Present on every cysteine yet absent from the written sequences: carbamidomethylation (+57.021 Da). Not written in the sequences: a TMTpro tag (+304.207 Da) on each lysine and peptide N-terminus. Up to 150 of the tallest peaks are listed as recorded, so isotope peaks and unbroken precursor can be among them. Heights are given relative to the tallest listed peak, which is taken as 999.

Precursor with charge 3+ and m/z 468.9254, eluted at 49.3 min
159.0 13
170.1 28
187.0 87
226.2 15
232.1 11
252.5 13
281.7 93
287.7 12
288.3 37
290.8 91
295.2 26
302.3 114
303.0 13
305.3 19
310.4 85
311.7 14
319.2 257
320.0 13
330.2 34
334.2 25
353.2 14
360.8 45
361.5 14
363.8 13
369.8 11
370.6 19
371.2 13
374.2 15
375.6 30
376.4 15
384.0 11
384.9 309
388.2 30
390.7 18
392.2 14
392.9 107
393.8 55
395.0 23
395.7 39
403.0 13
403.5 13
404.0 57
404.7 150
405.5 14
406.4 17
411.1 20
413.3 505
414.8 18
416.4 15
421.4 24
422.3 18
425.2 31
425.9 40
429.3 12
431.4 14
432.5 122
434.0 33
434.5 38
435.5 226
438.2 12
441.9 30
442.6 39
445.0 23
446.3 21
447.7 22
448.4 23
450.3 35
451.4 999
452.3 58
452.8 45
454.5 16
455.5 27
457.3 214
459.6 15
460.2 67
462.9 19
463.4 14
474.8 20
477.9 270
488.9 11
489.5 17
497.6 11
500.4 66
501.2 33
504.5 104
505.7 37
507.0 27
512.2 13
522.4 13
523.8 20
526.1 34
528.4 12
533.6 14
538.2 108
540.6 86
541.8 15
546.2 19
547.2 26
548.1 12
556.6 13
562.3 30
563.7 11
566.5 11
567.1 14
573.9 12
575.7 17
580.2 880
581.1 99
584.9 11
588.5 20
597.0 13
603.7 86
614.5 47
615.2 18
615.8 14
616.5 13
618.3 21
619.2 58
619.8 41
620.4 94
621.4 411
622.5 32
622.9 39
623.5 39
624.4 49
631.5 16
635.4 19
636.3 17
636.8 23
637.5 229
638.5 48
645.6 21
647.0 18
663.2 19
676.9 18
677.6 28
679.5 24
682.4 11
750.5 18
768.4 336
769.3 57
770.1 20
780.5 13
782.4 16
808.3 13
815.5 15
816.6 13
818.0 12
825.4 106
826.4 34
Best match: SDNFGEK
Est. probability: 0.95
Modifications: only the fixed ones; Elemental formula: C49[13C]14H99N11[15N]4O20; Calculated mass: 1403.7542 Da; Precursor error: +0.1 ppm; Explained intensity: 54%; Bond coverage: 4 of 6; Protein: Calretinin (Calb2, Q08331); Order not shown by the fragments: S1-N3
Explained peaks:
451.4 → y1
580.2 → y2
290.8 → y2++
637.5 → y3
319.2 → y3++
392.9 → y4++
621.4 → b3
768.4 → b4
384.9 → b4++
825.4 → b5
413.3 → b5++
477.9 → b6++
620.4 → y3-NH3
452.3 → y1 M+1
581.1 → y2 M+1
622.5 → b3 M+1
638.5 → y3 M+1
769.3 → b4 M+1
826.4 → b5 M+1

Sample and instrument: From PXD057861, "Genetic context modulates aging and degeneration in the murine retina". Sample organism: Mus musculus. Conditions of this sample: material: retina; mixed conditions: nine mouse strains at 4, 12 and 18 months, both sexes, plus pooled carrier channel. The proteins had been digested by trypsin. Mass spectrometer Orbitrap Eclipse, fragmentation CID. Expect fragment mass errors of up to 0.5 m/z.